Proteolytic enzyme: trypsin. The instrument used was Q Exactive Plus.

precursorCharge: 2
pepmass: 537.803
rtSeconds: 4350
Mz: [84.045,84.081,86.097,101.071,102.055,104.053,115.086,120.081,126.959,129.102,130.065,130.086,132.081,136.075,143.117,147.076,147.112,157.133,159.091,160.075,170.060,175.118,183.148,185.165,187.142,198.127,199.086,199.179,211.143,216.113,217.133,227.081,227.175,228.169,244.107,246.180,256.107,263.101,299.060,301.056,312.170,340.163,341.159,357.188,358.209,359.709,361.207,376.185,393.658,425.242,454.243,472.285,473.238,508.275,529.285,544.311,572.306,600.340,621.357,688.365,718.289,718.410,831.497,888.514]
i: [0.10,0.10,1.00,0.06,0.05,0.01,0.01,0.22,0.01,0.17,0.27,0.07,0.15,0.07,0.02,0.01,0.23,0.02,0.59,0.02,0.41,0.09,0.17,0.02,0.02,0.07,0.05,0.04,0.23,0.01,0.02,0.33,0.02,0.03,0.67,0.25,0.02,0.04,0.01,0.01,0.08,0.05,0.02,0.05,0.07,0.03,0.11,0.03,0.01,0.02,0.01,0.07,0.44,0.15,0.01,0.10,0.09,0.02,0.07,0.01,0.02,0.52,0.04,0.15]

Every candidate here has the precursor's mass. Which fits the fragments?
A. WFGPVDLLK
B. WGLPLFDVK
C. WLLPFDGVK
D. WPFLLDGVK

Option B, WGLPLFDVK.

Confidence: 99%
Peak assignments:
84.081 K-NH3 immonium
86.097 L/I immonium
120.081 F immonium
129.102 y1-H2O
130.086 y1-NH3
147.112 y1
159.091 W immonium
183.148 int. LP-CO
211.143 int. LP
216.113 a2
228.169 y2-H2O
244.107 b2
246.180 y2
263.101 int. FD
357.188 b3
358.209 int. PLF
359.709 y6++
361.207 y3
376.185 int. LFD
454.243 b4
473.238 int. PLFD
508.275 y4
529.285 precursor-NH3++
572.306 int. PLFDV
621.357 y5
718.410 y6
831.497 y7
888.514 y8